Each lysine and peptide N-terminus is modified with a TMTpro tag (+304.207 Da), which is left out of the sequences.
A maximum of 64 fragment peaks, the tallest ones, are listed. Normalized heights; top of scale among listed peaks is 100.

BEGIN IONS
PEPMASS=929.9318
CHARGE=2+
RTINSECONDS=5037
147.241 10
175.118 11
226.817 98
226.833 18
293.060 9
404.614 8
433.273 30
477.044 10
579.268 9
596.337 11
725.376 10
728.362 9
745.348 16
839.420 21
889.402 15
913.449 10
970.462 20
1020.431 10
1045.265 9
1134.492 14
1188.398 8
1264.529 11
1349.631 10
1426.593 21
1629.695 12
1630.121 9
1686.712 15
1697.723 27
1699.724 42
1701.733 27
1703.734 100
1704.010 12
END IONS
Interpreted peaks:
- 175.12: y1
- 579.27: y4
- 889.40: y6
- 1020.43: y7
- 1134.49: y8
- 1426.59: y10
- 433.27: b1
- 596.34: b2
- 725.38: b3
- 839.42: b4
- 970.46: b5
Putative IDs: {"QYENMYFSWMR": 0.99}
Elemental formula: C79[13C]7H120N18[15N]2O22S2; Precursor error: -0.7 ppm; Share of listed intensity explained: 27%; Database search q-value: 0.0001; Neutral mass: 1857.849 Da; Residues the ladder does not order: Y6-F7, S8-M10

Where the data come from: Protease: trypsin. These spectra were measured on Orbitrap Fusion Lumos.